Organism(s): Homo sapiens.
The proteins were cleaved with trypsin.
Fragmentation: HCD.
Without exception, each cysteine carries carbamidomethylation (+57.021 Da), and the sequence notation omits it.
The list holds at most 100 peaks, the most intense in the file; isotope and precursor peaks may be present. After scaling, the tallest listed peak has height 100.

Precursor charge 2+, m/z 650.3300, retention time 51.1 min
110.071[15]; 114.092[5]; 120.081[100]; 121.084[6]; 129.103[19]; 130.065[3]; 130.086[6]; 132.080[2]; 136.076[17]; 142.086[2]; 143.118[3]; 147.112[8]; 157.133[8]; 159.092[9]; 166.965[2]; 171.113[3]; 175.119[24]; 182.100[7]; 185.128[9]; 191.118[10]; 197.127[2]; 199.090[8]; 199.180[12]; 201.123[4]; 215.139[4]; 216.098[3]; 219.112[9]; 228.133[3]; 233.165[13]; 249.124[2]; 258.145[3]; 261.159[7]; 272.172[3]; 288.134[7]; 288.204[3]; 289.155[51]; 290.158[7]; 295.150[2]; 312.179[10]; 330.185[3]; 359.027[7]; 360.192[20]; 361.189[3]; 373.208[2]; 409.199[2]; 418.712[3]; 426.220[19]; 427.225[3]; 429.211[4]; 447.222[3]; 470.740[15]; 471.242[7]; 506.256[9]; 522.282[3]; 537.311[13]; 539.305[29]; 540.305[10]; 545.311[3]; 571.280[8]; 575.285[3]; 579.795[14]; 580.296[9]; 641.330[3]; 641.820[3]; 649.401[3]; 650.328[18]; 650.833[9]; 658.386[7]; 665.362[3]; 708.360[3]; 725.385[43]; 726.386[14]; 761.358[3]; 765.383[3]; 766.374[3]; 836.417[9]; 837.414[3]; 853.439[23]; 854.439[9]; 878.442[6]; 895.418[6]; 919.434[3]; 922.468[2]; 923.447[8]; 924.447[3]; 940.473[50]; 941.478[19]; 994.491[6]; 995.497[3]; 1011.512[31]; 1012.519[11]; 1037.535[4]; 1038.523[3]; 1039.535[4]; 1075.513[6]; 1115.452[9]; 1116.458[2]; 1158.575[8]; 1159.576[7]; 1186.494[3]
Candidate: [Acetyl]-VFASQWLNHR (firm)
Modified residues: acetylation on the N-terminus | Formula: C60H86N18O15 | Precursor mass error: -5.0 ppm | Matched intensity: 75% | Bonds covered: 9 of 9 | Protein: DDB1- and CUL4-associated factor 12 (DCAF12, Q5T6F0) | Residues: 92-101 | Protein's organism: Homo sapiens | Neutral mass: 1298.645 Da
Annotation: y1 = 175.12 | y2 = 312.18 | y3 = 426.22 | y4 = 539.31 | y5 = 725.39 | y6 = 853.44 | y7 = 940.47 | y7^2 = 470.74 | y8 = 1011.51 | y8^2 = 506.26 | y9 = 1158.58 | y9^2 = 579.80 | b1 = 142.09 | b2 = 289.16 | b3 = 360.19 | b4 = 447.22 | b5 = 575.29 | b6 = 761.36 | y2-NH3 = 295.15 | y3-NH3 = 409.20 | y4-NH3 = 522.28 | y5-NH3 = 708.36 | y6-NH3 = 836.42 | y6-NH3^2 = 418.71 | y7-H2O = 922.47 | y7-NH3 = 923.45 | y8-NH3 = 994.49 | y9-NH3^2 = 571.28 | b4-H2O = 429.21 | a1 = 114.09 | a2 = 261.16 | p-H2O^2 = 641.33 | p-NH3^2 = 641.82 | p^2 = 650.33 | FA-CO internal = 191.12 | SQ internal = 216.10 | FA internal = 219.11 | LN internal = 228.13 | imm(H) = 110.07 | imm(F) = 120.08 | imm(W) = 159.09 | imm(F) 13C = 121.08 | b2 13C = 290.16 | y3 13C = 427.23 | y7^2 13C = 471.24 | y4 13C = 540.31 | y9^2 13C = 580.30 | p^2 13C = 650.83 | y5 13C = 726.39 | y6-NH3 13C = 837.41 | y6 13C = 854.44 | y7-NH3 13C = 924.45 | y7 13C = 941.48 | y8-NH3 13C = 995.50 | y8 13C = 1012.52 | y9 13C = 1159.58